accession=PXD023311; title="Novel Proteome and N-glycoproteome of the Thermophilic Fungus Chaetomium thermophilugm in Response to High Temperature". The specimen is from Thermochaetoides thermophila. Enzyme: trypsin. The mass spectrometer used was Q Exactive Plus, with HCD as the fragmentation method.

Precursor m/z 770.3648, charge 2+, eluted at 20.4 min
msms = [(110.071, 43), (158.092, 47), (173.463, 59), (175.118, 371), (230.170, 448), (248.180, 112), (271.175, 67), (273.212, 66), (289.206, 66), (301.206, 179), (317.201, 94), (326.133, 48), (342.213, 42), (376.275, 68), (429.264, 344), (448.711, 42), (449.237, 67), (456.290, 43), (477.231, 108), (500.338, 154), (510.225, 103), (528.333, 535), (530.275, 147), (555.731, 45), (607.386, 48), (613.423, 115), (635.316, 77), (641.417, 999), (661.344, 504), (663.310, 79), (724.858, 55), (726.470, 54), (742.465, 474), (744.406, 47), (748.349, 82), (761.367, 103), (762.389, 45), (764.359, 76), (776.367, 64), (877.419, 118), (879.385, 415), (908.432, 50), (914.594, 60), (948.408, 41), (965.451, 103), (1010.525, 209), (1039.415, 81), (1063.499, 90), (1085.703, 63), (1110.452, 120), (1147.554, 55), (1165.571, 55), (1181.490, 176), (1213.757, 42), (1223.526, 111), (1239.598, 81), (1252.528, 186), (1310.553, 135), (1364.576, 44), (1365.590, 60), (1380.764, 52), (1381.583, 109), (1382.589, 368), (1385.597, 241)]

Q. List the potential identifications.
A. [+229.1629]-SC[+57.0215]WTDC[+57.0215]AAALR (confident)

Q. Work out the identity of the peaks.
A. 175.118 [y1], 661.344 [y6], 776.367 [y7], 877.419 [y8], 1063.499 [y9], 1223.526 [y10], 317.201 [b1], 477.231 [b2], 663.310 [b3], 764.359 [b4], 879.385 [b5], 1039.415 [b6], 1110.452 [b7], 1181.490 [b8], 1252.528 [b9], 158.092 [y1-NH3], 271.175 [y2-NH3], 342.213 [y3-NH3], 289.206 [a1], 449.237 [a2], 635.316 [a3], 230.170 [cleaved tag]

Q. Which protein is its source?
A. Cns1/TTC4 wheel domain-containing protein (CTHT_0038690, G0S8N2, Chaetomium thermophilum), residues 190 to 200.